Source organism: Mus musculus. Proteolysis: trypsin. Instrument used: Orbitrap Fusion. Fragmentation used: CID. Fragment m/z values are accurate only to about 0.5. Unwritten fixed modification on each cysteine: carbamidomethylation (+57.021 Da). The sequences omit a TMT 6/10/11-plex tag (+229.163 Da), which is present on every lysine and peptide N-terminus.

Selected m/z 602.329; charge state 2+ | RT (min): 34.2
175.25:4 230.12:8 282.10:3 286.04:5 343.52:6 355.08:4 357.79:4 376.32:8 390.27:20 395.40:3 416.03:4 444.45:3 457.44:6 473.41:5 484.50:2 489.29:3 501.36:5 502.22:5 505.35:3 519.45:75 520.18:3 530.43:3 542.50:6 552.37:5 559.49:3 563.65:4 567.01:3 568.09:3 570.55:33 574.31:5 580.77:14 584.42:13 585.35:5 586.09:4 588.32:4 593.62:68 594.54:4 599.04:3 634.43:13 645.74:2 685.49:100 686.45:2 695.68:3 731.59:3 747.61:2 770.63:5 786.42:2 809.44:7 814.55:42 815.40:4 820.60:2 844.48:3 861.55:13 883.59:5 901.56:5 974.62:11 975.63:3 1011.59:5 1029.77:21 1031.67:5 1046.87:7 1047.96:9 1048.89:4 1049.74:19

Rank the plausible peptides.
LNIDESQR (near certain)

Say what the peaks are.
* 175.25 = y1
* 343.52 = b1
* 390.27 = y3
* 457.44 = b2
* 501.36 = y4-H2O
* 519.45 = y4
* 542.50 = a3
* 570.55 = b3
* 593.62 = parent-H2O++
* 634.43 = y5
* 685.49 = b4
* 686.45 = b4 M+1
* 747.61 = y6
* 814.55 = b5
* 815.40 = b5 M+1
* 844.48 = y7-NH3
* 861.55 = y7
* 883.59 = b6-H2O
* 901.56 = b6
* 1011.59 = b7-H2O
* 1029.77 = b7

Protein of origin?
Rho GTPase-activating protein 1 (Arhgap1, Q5FWK3), residues 342 to 349.

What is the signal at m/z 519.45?
m/z 519.45: y4, the last 4 residues (ESQR), charge 1+.